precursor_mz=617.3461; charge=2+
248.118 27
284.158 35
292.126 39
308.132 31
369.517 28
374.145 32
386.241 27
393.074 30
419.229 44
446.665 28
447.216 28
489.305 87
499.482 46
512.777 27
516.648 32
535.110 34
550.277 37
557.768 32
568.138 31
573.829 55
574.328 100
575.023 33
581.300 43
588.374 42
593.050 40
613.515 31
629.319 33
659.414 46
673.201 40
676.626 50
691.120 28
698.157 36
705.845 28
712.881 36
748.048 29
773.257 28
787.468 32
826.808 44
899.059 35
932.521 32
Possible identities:
1. SPVYQAVIKTQ | confident, 99%
Elemental formula: C56H92N14O17; Monoisotopic mass: 1232.6765 Da; Error: +0.9 ppm; Intensity explained: 26%; Bond coverage: 6 of 10; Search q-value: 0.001; Source protein: LIM domain-binding protein 3 (Ldb3, Q9JKS4); Taxon: Mus musculus; Measured neutral mass: 1232.678 Da; Order taken from the database: P2-V3, I8-Q11
Matched peaks: 489.305 -> y4 | 588.374 -> y5 | 659.414 -> y6 | 787.468 -> y7 | 573.829 -> y10++ | 284.158 -> b3 | 447.216 -> b4 | 932.521 -> y8-H2O | 419.229 -> a4

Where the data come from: Species sampled: Mus musculus. Experimental condition: material: muscle; extract: endogenous peptide extract. The samples were not digested with a protease. MS/MS acquired on timsTOF HT.